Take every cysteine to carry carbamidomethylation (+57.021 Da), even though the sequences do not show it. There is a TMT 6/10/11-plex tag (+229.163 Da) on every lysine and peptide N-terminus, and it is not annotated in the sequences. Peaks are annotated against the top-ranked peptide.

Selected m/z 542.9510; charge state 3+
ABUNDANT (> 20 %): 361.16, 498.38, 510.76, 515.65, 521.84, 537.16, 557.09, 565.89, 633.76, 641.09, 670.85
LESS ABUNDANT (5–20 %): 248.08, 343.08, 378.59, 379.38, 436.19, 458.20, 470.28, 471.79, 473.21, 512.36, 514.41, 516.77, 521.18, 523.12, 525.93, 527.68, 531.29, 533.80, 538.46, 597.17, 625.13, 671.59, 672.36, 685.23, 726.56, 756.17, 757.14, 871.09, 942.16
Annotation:
y2-H2O or b4++ 343.08
y2 361.16
b5++ 378.59
y6++ 436.19
b2 458.20
y7++ 471.79
y3 498.38
b7++ 515.65
precursor-H2O+++ 537.16
b3 557.09
y4 597.17
b9++ 633.76
b4 685.23
b10++ 726.56
b5 756.17
y5 757.14
y6 871.09
y7 942.16
Putative peptide: EVVQANCVHWR [confident, 99%]
Calculated monoisotopic mass: 1625.8299 Da | Mass error: +0.8 ppm | Explained intensity: 50% | Bonds covered: 9 of 10 | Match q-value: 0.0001 | Protein match: EEIG family member 2 (Eeig2, Q8BQS4) | Precursor neutral mass: 1625.831 Da

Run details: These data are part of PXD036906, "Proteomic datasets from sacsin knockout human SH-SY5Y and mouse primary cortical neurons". The sample derives from Mus musculus. The protease used was trypsin. The spectra were recorded with CID fragmentation. MS2 resolution: low (0.5 m/z tolerance).